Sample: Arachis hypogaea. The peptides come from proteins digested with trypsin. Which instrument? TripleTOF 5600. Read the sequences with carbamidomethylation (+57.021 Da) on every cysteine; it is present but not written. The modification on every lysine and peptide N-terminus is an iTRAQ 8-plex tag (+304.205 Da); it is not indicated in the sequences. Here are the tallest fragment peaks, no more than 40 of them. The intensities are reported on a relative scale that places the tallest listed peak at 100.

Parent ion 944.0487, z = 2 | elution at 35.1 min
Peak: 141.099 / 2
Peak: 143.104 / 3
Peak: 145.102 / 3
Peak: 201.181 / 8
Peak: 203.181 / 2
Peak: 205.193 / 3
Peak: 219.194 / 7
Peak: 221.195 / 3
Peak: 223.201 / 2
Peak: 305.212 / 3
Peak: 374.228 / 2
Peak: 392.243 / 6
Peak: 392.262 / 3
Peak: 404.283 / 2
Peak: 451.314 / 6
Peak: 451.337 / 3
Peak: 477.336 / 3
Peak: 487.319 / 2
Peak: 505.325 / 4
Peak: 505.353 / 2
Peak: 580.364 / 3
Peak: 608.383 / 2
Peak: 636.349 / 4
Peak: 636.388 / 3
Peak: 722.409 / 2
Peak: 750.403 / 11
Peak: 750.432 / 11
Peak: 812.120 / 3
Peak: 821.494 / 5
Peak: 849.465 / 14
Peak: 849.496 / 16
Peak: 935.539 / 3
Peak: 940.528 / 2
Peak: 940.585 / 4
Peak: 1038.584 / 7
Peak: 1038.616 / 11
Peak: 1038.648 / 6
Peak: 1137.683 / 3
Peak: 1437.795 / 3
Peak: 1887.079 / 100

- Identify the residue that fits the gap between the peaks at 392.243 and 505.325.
  The spacing of 113.082 matches leucine or isoleucine (L/I), whose residue mass is 113.084.

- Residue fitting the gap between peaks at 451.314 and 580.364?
  The spacing comes out at 129.050. That corresponds to glutamate (E), residue mass 129.043.

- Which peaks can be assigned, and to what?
  whole tag at 305.21, b1 at 392.24, y1 at 451.31, a2 at 477.34, b2-18 at 487.32, b2 at 505.33, y2 at 580.36, a3 at 608.38, a4 at 722.41, b4 at 750.40, b5 at 849.47, precursor-17(2+) at 935.54, y6 at 1038.62, y7 at 1137.68, precursor at 1887.08

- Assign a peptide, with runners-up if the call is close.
  SLMNVPFTLEK [99%]

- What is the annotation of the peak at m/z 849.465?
  mz=849.465; ion=b5; description=the first 5 residues (SLMNV), charge 1+